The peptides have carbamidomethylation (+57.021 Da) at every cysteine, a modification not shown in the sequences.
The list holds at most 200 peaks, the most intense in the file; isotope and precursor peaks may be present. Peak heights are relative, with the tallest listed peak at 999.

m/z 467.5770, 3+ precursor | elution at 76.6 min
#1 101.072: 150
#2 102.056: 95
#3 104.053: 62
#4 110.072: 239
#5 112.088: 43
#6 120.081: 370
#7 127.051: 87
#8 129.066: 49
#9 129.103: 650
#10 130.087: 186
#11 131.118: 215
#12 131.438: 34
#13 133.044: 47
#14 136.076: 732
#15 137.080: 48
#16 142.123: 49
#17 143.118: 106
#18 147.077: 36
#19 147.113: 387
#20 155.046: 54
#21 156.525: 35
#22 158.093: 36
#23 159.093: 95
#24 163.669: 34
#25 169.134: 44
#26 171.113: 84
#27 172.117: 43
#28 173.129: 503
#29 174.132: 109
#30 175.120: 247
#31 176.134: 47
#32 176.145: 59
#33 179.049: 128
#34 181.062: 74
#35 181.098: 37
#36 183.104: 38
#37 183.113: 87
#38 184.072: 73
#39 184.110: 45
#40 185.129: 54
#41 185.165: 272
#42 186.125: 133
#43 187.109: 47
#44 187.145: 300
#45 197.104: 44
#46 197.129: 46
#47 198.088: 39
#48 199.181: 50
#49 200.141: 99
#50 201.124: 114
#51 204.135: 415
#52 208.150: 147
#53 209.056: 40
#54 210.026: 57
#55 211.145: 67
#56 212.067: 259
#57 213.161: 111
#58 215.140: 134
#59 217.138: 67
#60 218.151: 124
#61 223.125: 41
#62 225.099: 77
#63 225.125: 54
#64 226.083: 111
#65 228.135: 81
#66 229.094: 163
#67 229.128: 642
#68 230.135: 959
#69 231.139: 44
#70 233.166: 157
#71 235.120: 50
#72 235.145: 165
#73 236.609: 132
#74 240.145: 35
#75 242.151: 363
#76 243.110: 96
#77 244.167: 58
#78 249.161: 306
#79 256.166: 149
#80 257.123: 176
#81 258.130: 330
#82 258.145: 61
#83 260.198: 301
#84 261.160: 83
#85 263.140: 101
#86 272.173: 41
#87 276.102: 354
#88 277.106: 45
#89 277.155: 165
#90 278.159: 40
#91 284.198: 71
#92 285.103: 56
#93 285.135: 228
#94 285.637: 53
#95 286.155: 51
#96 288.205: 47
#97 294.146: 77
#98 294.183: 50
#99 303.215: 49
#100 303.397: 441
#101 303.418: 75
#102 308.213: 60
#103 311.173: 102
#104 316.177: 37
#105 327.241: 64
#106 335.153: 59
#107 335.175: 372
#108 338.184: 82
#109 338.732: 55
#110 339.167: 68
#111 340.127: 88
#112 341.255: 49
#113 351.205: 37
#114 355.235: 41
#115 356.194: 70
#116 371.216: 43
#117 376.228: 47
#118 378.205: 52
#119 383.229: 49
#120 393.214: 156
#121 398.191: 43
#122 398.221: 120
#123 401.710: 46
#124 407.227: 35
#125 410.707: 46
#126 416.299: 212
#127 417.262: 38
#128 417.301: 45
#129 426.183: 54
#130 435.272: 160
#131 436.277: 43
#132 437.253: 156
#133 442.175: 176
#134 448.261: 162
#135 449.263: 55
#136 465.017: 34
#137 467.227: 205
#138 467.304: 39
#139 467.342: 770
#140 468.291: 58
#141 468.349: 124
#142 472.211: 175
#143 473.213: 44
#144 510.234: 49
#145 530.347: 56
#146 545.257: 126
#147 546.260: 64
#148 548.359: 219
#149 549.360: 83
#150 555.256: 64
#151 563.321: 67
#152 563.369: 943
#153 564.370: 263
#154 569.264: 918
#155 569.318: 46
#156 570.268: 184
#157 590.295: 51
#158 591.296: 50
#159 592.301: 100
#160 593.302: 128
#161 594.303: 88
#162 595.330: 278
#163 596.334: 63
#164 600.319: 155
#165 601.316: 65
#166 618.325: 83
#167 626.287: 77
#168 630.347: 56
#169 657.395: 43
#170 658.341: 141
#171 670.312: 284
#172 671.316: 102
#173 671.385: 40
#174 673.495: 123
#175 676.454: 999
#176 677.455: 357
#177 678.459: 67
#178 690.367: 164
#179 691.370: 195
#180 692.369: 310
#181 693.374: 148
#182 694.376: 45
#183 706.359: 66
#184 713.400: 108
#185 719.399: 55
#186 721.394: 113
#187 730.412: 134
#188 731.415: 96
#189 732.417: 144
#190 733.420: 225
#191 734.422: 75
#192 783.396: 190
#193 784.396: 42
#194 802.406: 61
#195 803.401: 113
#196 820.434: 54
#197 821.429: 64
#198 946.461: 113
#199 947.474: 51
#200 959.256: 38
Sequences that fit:
1. QNLVYLTPHCR: 99%
Protein: Mitochondrial ribonuclease P protein 1 homolog (rswl, Q7JUX9)
Position in protein: 274-284
Organism: Drosophila melanogaster
Neutral mass: 1399.709 Da
Explained peaks:
- a1, 101.072
- immonium H, 110.072
- immonium R-NH3, 112.088
- immonium C(cam), 133.044
- immonium Y, 136.076
- immonium Y 13C, 137.080
- y1-NH3, 158.093
- y1, 175.120
- b2-H2O, 225.099
- b2-NH3, 226.083
- y3 2+, 236.609
- b2, 243.110
- y4 2+, 285.135
- y4 2+ 13C, 285.637
- y2, 335.153
- b3-H2O, 338.184
- b3-NH3, 339.167
- b3, 356.194
- int LVY, 376.228
- int YLT, 378.205
- b4-H2O, 437.253
- y3, 472.211
- y3 13C, 473.213
- y4, 569.264
- y4 13C, 570.268
- b5-H2O, 600.319
- b5, 618.325
- y5, 670.312
- y5 13C, 671.316
- b6-H2O, 713.400
- y6, 783.396
- y6 13C, 784.396
- y7, 946.461

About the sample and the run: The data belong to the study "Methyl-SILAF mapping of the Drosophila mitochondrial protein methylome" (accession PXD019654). Species sampled: Drosophila melanogaster. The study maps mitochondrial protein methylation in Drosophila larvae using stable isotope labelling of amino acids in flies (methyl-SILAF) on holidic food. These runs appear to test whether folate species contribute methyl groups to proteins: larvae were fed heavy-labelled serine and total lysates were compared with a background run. For digestion, trypsin was used. Method used for fragmentation: HCD.